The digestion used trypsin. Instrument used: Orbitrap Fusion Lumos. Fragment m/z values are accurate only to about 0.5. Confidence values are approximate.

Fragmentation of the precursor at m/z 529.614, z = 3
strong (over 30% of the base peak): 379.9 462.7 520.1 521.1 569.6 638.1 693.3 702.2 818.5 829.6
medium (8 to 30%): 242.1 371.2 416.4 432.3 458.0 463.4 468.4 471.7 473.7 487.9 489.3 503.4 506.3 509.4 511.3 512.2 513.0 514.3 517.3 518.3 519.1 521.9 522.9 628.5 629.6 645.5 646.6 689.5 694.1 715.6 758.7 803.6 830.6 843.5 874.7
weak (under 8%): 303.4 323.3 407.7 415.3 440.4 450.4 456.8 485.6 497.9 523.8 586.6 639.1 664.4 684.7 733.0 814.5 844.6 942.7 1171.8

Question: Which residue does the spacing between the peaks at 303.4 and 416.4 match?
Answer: Gap of 113.0 observed, consistent with residue mass 113.1 for leucine or isoleucine (L/I).

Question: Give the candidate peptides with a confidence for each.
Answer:
- ALQHYTDLNDIKR - 99%

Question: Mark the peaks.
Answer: 638.1 is y10++ | 379.9 is y6++ | 829.6 is b7 | 702.2 is y11++ | 569.6 is y9++ | 830.6 is b7 iso1 | 506.3 is y12+++ | 645.5 is y5 | 487.9 is y8++ | 416.4 is y3 | 432.3 is b4-H2O | 514.3 is y4-NH3 | 471.7 is b8++ or b12+++ | 468.4 is y11+++ | 758.7 is y12++ | 942.7 is b8 | 586.6 is b10++ | 323.3 is y5++ | 415.3 is b7++ | 1171.8 is b10 | 303.4 is y2 | 450.4 is b4

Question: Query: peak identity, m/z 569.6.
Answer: m/z 569.6 = y9++; the last 9 residues (YTDLNDIKR), charge 2+.

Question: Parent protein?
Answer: Clathrin heavy chain (SELMODRAFT_149750, D8RTG1), residues 640 to 652 (other genes whose proteins hold it: 1).

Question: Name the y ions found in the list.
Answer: y2, y3, y5, y6, y8, y9, y10, y11 and y12.

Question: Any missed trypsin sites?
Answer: 1 missed: after K12.